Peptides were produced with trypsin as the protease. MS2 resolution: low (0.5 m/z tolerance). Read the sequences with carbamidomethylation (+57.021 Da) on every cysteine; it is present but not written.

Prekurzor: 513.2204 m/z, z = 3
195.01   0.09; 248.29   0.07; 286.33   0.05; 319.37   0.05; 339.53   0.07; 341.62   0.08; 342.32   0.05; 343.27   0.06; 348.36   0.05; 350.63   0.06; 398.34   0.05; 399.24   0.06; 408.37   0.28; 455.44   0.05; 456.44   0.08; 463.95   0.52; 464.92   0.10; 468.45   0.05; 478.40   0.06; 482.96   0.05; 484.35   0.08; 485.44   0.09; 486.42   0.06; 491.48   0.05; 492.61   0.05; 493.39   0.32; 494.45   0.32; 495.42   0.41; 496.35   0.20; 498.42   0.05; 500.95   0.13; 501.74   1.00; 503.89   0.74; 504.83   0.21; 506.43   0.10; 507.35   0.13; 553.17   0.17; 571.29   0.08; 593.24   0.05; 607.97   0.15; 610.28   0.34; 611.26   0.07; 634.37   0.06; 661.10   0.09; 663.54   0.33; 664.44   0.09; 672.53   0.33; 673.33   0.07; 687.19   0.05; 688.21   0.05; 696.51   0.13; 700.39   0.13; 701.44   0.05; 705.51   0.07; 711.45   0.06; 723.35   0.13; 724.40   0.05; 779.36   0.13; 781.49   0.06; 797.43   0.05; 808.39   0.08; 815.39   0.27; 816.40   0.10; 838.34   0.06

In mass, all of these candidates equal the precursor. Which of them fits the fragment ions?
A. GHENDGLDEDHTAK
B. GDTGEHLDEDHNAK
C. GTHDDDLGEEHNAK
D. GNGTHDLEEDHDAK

It's A: GHENDGLDEDHTAK.

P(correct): 99%
Assignments: b(2) at 195.01; y(3) at 319.37; y(7)++ at 408.37; b(9)++ or y(9)-H2O++ at 484.35; y(9)++ at 493.39; precursor-H2O+++ at 507.35; b(5) at 553.17; y(5) at 571.29; b(6)-NH3 at 593.24; y(11)++ at 607.97; b(6) or b(11)++ at 610.28; b(12)++ at 661.10; y(12)++ at 672.53; b(13)++ at 696.51; y(6) at 700.39; y(6) isotope at 701.44; b(7) at 723.35; b(7) isotope at 724.40; y(7) at 815.39; y(7) isotope at 816.40; b(8) at 838.34